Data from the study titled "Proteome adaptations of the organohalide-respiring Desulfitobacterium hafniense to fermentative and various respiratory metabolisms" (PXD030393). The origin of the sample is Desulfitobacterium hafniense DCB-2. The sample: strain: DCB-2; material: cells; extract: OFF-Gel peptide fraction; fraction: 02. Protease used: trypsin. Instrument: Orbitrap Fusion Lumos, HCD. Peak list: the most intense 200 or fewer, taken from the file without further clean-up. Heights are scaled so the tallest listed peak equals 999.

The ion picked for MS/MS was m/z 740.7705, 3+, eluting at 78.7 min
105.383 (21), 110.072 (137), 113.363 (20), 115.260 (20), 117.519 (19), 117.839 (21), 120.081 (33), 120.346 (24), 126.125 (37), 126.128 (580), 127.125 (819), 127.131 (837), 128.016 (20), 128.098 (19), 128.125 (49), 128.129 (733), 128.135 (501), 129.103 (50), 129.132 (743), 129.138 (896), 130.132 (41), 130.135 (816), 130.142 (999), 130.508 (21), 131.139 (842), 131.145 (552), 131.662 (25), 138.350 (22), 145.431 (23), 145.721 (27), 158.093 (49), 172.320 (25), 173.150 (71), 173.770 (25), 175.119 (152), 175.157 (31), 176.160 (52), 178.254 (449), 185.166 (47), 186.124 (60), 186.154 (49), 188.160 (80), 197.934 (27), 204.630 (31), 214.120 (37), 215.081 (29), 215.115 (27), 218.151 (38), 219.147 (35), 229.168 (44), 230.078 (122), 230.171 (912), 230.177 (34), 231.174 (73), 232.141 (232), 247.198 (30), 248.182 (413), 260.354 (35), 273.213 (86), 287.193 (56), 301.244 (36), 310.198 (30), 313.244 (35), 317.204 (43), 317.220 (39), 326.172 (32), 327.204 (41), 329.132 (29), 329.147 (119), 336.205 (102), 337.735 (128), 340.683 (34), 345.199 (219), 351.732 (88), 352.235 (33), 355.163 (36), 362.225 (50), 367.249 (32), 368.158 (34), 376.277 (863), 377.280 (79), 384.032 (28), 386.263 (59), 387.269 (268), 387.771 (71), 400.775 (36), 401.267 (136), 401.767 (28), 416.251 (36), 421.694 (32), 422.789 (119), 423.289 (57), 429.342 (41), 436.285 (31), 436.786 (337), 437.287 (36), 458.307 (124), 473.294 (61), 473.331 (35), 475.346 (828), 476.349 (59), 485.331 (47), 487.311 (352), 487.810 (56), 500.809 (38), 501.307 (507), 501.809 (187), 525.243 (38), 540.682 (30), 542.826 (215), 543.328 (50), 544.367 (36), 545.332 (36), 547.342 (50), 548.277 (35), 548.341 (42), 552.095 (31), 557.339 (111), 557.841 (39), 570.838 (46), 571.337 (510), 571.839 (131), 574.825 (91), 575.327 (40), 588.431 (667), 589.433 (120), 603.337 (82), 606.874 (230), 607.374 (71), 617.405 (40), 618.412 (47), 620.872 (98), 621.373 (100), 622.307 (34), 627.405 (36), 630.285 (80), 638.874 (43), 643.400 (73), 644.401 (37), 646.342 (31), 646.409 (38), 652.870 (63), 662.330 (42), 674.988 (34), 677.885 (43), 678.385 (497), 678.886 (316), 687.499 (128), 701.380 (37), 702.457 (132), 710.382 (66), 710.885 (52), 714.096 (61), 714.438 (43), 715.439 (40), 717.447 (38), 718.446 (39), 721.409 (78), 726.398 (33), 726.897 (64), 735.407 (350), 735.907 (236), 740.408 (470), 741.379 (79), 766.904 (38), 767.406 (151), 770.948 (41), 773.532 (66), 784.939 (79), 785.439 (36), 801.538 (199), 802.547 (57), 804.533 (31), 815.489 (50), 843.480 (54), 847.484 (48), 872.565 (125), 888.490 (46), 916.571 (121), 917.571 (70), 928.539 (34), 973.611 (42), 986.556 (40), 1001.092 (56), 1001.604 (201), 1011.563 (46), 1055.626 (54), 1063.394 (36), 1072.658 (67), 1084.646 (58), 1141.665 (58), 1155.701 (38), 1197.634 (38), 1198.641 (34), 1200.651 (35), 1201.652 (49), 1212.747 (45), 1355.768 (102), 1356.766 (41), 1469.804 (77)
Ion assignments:
y1 +K[+229.1629] 376.277
y2 +V 475.346
y3 +I 588.431
y4 +V 687.499
y6 +DN 916.571
y8 +GV 1072.658
b1 +[+229.1629]-D 345.199
b2 +K[+229.1629] 702.457
b2 2+ 351.732
b3 2+ +V 401.267
b4 +A 872.565
b4 2+ 436.786
b5 +E 1001.604
b5 2+ 501.307
b6 2+ +M[+15.9949] 574.825
b7 2+ +G 603.337
b8 2+ +V 652.870
b9 2+ +D 710.382
b10 2+ +N 767.406
y8-NH3 1055.626
y9-CH4SO 1155.701
b6-CH4SO 1084.646
b7-CH4SO 1141.665
b9-CH4SO 1355.768
b9-H2O 2+ 701.380
b10-CH4SO 1469.804
a1 317.204
a3 773.532
a5 973.611
internal NVI 327.204
internal VDN 329.147
whole tag 230.171
reporter 126.125
reporter 126.128
reporter 127.125
reporter 127.131
reporter 128.125
reporter 128.129
reporter 128.135
reporter 129.132
reporter 129.138
reporter 130.132
reporter 130.135
reporter 130.142
reporter 131.139
reporter 131.145
whole tag M+1 231.174
b2 2+ M+1 352.235
y1 M+1 377.280
b3 2+ M+1 401.767
b4 2+ M+1 437.287
y2 M+1 476.349
b5 2+ M+1 501.809
b6 2+ M+1 575.327
y3 M+1 589.433
b9 2+ M+1 710.885
y6 M+1 917.571
b9-CH4SO M+1 1356.766
Matches:
- [+229.1629]-DK[+229.1629]VAEM[+15.9949]GVDNVIVK[+229.1629]	99%
Modifications: a TMT 6/10/11-plex tag on the N-terminus, a TMT 6/10/11-plex tag on K2, oxidation on M6 and a TMT 6/10/11-plex tag on K14
Formula: C89[13C]12H173N20[15N]3O29S
Calculated monoisotopic mass: 2219.2804 Da
Precursor mass error: +4.2 ppm
Bond coverage: 13 of 13
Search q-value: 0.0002
Protein: Citrate lyase acyl carrier protein (Dhaf_4208, B8FTX3)
Protein positions: 53-66